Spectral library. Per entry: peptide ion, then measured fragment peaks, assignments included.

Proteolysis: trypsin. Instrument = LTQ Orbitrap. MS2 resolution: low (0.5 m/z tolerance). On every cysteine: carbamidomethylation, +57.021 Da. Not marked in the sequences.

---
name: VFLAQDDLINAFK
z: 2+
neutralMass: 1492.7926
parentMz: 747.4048
mz_values: [247.04,294.13,359.95,360.92,365.24,403.18,431.04,462.10,479.19,480.22,531.13,532.49,542.04,559.07,560.09,592.23,593.28,615.94,624.45,625.41,674.18,675.12,697.81,705.46,729.56,730.55,737.20,738.56,771.06,789.20,820.23,821.35,884.16,885.11,887.26,902.04,903.18,915.52,935.32,936.30,937.42,997.24,998.22,1015.10,1016.16,1017.23,1046.37,1063.26,1064.31,1065.43,1129.15,1130.32,1134.30,1135.40,1136.31,1183.29,1200.25,1201.55,1247.29,1248.33,1249.35,1330.19,1347.28,1348.33]
intensity_values: [20.4,16.1,20.7,6.2,13.6,6.9,23.6,5.5,75.8,20.3,5.6,12.1,9.2,23.7,6.5,20.2,8.2,8.4,100.0,10.0,13.6,5.4,13.7,11.3,5.5,7.4,6.5,17.4,5.5,7.5,19.4,7.1,7.5,5.3,9.4,15.3,9.3,9.0,63.3,22.0,7.8,9.7,6.8,40.7,21.4,6.2,6.8,68.5,37.6,7.9,16.2,6.7,68.8,37.9,6.9,7.5,28.1,19.0,43.4,26.7,6.4,6.9,21.3,18.7]
assignment: ["b2","y2","b3","b3 iso1",null,"a4","b4","y4-NH3","y4","y4 iso1","a5","y9++","b5-NH3","b5","b5 iso1","y5","y5 iso1",null,"y11++",null,"b6","b6 iso1","y12++",null,null,null,null,null,"b7-H2O","b7","y7","y7 iso1","b8-H2O",null,null,"b8","b8 iso1",null,"y8","y8 iso1",null,"b9-H2O",null,"b9","b9 iso1",null,"y9-NH3","y9","y9 iso1",null,"b10","b10 iso1","y10","y10 iso1",null,"b11-NH3","b11",null,"y11","y11 iso1",null,null,"b12","b12 iso1"]
How sure: 0.99

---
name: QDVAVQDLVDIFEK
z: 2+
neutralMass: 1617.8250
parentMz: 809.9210
mz_values: [326.01,341.19,343.16,397.05,414.20,423.13,495.49,496.14,513.20,514.29,536.06,626.27,641.10,651.21,652.32,737.04,739.22,750.26,756.17,786.56,792.55,797.41,801.09,801.98,852.19,863.38,900.49,901.24,947.96,951.13,952.04,956.07,956.68,957.50,958.38,968.21,969.25,978.26,979.30,982.02,982.69,1034.57,1043.53,1044.42,1065.45,1066.43,1077.56,1078.43,1083.21,1089.24,1106.37,1107.34,1178.70,1179.31,1180.22,1196.26,1197.30,1205.36,1206.42,1276.40,1277.42,1326.10,1375.26,1376.29]
intensity_values: [2.6,4.2,4.4,9.6,2.8,13.9,3.5,8.7,28.7,6.1,7.7,4.2,3.4,19.2,4.8,5.9,4.0,7.3,3.6,4.4,4.4,4.1,100.0,10.7,6.3,5.6,9.4,5.5,3.7,11.3,6.4,3.7,24.3,38.9,4.9,5.0,3.0,13.1,6.8,4.7,3.3,2.8,8.0,3.4,4.0,3.7,5.0,3.0,4.5,5.8,28.5,12.7,3.6,5.4,2.7,9.8,5.6,10.5,5.6,11.5,5.6,3.0,3.4,3.3]
assignment: ["b3-NH3",null,null,"b4-NH3",null,"y3",null,"b5-NH3","b5","b5 iso1","y4",null,"b6","y5","y5 iso1",null,"b7-NH3","y6","b7",null,null,null,"p-H2O++",null,"b8-NH3","y7",null,null,null,"b9-NH3","b9-NH3 iso1",null,null,null,null,"b9","b9 iso1","y8","y8 iso1",null,null,null,null,null,"b10-H2O",null,null,null,"b10",null,"y9","y9 iso1",null,"b11-NH3","b11-NH3 iso1","b11","b11 iso1","y10","y10 iso1","y11","y11 iso1",null,null,null]
How sure: 0.99

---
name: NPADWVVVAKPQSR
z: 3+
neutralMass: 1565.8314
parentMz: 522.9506
mz_values: [183.84,194.97,212.05,249.03,264.97,266.09,283.08,308.19,343.80,393.30,394.43,398.14,442.88,443.88,466.39,472.93,479.19,480.07,484.91,485.52,487.22,488.34,489.27,491.53,492.47,493.38,497.78,498.77,501.96,503.03,505.81,506.82,507.92,511.19,511.83,513.28,514.26,515.99,517.11,567.04,585.44,586.34,607.12,615.18,617.94,642.99,644.08,645.20,648.44,669.15,678.25,679.05,679.91,682.93,686.31,691.44,706.03,727.01,727.84,764.21,765.09,804.99,884.21,935.24]
intensity_values: [1.4,3.7,4.6,1.8,6.1,3.9,3.4,4.1,3.8,8.1,1.4,3.0,11.2,2.0,1.9,1.7,31.6,1.6,38.9,25.2,11.2,6.1,2.0,2.8,15.8,2.4,29.0,2.4,1.4,1.4,3.1,2.9,5.5,14.3,100.0,4.7,1.4,1.6,7.7,1.8,12.8,3.6,1.9,1.7,1.6,47.7,16.0,8.6,2.7,1.9,19.1,21.7,1.4,1.6,2.4,1.7,1.8,5.8,2.0,1.7,1.8,1.6,1.4,1.6]
assignment: [null,null,"b2",null,null,null,"b3","y5++","y6++","y7++",null,"b4","y8++",null,null,null,"y13-H2O+++",null,"y13+++",null,"y4",null,null,null,"y9++",null,null,null,null,null,null,null,null,null,null,null,null,null,"p-H2O+++",null,"y10++",null,null,null,null,"y11++",null,null,null,null,"y12++",null,null,null,"y6",null,null,"y13++",null,null,null,null,null,null]
How sure: 0.99